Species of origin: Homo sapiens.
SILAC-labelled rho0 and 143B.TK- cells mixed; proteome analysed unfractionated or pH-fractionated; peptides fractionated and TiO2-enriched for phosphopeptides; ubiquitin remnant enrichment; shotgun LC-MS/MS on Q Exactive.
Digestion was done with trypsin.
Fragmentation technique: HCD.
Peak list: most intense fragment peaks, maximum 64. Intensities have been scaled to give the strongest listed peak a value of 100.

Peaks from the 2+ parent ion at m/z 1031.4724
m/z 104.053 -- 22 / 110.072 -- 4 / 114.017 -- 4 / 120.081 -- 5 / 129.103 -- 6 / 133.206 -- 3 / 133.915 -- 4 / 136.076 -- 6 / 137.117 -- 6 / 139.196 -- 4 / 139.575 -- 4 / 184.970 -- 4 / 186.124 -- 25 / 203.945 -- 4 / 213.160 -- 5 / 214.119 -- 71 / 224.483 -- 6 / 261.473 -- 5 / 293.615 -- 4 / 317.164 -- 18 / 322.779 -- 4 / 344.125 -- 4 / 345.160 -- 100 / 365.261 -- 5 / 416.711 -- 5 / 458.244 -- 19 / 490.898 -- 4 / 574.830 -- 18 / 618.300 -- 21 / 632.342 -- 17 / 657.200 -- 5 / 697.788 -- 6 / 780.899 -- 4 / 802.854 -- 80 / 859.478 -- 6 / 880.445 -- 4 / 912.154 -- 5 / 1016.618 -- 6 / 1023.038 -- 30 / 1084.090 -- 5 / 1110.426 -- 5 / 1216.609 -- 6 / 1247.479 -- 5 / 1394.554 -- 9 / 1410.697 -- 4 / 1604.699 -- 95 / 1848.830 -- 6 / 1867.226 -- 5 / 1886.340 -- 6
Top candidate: NVMIPIFHDMMDWEQR (prob. 90%)
Calculated mass: 2060.9271 Da
Mass error: +1.5 ppm
Share of listed intensity explained: 70%
Backbone bonds with an ion: 6 of 15
Source protein: Dedicator of cytokinesis protein 4 (DOCK4, Q8N1I0)
Organism: Homo sapiens
Measured neutral mass: 2060.930 Da
Marked peaks: 618.30 (y4) | 1110.43 (y8) | 1394.55 (y10) | 697.79 (y10(2+)) | 1604.70 (y12) | 802.85 (y12(2+)) | 1848.83 (y14) | 214.12 (b2) | 345.16 (b3) | 458.24 (b4) | 186.12 (a2) | 317.16 (a3) | 104.05 (imm. M) | 110.07 (imm. H) | 120.08 (imm. F)